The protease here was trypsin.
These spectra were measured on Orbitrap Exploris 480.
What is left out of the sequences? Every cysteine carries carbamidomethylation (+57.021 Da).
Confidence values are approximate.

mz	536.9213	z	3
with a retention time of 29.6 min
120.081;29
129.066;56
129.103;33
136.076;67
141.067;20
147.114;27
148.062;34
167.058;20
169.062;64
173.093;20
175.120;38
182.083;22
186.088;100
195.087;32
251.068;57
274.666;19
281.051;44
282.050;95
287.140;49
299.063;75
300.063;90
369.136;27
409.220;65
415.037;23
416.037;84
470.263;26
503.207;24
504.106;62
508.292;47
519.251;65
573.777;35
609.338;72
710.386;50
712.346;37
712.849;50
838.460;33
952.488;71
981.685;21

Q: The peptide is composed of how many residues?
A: Its length is 15 residues.

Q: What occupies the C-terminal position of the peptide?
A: R = arginine.

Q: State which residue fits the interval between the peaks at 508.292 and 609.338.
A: The match is threonine (T): gap 101.046, residue mass 101.048.

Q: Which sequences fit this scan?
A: GQNYGHNGATTVSFR
Probability: 99%
Lower-ranked matches: none

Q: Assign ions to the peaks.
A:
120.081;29 immonium F
129.066;56 ?
129.103;33 ?
136.076;67 immonium Y
141.067;20 ?
147.114;27 ?
148.062;34 ?
167.058;20 ?
169.062;64 b2-NH3+
173.093;20 ?
175.120;38 y1+
182.083;22 ?
186.088;100 b2+
195.087;32 ?
251.068;57 ?
274.666;19 ?
281.051;44 ?
282.050;95 ?
287.140;49 ?
299.063;75 ?
300.063;90 ?
369.136;27 ?
409.220;65 y3+
415.037;23 ?
416.037;84 ?
470.263;26 ?
503.207;24 ?
504.106;62 ?
508.292;47 y4+
519.251;65 ?
573.777;35 ?
609.338;72 y5+
710.386;50 y6+
712.346;37 y13++
712.849;50 y13++ isotope
838.460;33 ?
952.488;71 y9+
981.685;21 ?

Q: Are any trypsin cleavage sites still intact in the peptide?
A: No, none.